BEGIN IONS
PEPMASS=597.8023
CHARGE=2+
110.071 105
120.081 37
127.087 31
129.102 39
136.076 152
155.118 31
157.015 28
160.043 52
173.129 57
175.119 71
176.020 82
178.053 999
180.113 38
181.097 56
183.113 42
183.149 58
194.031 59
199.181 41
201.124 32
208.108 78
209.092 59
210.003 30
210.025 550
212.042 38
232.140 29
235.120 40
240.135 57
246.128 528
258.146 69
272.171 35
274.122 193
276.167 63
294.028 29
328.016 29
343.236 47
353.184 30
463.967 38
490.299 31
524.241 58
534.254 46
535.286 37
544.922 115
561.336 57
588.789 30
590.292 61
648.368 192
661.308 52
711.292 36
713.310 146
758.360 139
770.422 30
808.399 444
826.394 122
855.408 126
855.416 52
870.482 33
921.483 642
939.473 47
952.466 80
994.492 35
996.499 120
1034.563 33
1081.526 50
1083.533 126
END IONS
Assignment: C[Carbamidomethyl]IIC[Carbamidomethyl]SATITR
Estimated confidence: very strong
Other contenders: nothing close
Mods: carbamidomethylation on C1 and carbamidomethylation on C4 | Molecular formula: C48H87N15O16S2 | Calculated monoisotopic mass: 1193.5897 Da | Bonds covered: 8 of 9 | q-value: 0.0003 | Protein match: tRNA (guanine(27)-N(2))-dimethyltransferase (Trmt1l, A2RSY6) | Organism: Mus musculus | Order not fixed by the main ion series: T7-I8
Marked peaks: 175.119 (y1), 246.128 (a2), 274.122 (b2), 276.167 (y2), 490.299 (y4), 561.336 (y5), 648.368 (y6), 808.399 (y7), 921.483 (y8), 1034.563 (y9)

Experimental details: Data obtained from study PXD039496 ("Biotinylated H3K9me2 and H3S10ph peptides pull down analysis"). The sample is from Mus musculus. Sample details: strain: EGFP-SSC cell line; material: spermatogonial stem cell lysate; treatment: H3K9me2 peptide bait; time: 48 h differentiation co-culture; extract: biotin-streptavidin peptide pull-down, on-bead digest. Proteolytic enzyme: trypsin. Acquisition was done on Orbitrap Fusion Lumos. Fragment peaks have been charge-reduced to 1+ wherever their charge could be determined.